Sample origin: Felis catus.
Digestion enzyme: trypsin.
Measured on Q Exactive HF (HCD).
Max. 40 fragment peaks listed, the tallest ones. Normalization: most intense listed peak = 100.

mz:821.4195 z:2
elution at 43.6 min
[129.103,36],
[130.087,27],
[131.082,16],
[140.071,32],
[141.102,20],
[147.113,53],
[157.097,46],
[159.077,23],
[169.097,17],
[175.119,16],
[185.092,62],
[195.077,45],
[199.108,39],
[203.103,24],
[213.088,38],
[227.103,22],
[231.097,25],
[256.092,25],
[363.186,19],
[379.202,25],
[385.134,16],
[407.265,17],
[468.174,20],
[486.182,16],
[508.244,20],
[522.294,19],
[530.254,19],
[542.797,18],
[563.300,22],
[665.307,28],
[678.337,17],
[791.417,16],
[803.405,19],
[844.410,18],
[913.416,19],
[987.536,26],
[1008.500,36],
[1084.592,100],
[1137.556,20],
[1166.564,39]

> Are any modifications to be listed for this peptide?
No, nothing to report.

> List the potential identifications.
1. SPTGNTPPVIDTVSEK [99%]

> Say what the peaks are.
147.113 -> y1 +K | 363.186 -> y3 +SE | 563.300 -> y5 +TV | 678.337 -> y6 +D | 791.417 -> y7 +I | 987.536 -> y9 +PV | 1084.592 -> y10 +P | 542.797 -> y10^2+ | 185.092 -> b2 +SP | 129.103 -> y1-H2O | 130.087 -> y1-NH3 | 157.097 -> a2 | 407.265 -> int PPVI | 522.294 -> int PPVID

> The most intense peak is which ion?
The peak at m/z 1084.592 belongs to y10, i.e. the last 10 residues (PPVIDTVSEK), charge 1+.

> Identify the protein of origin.
APC regulator of WNT signaling pathway (APC, A0ABI7Z2P2), residues 2694 to 2709.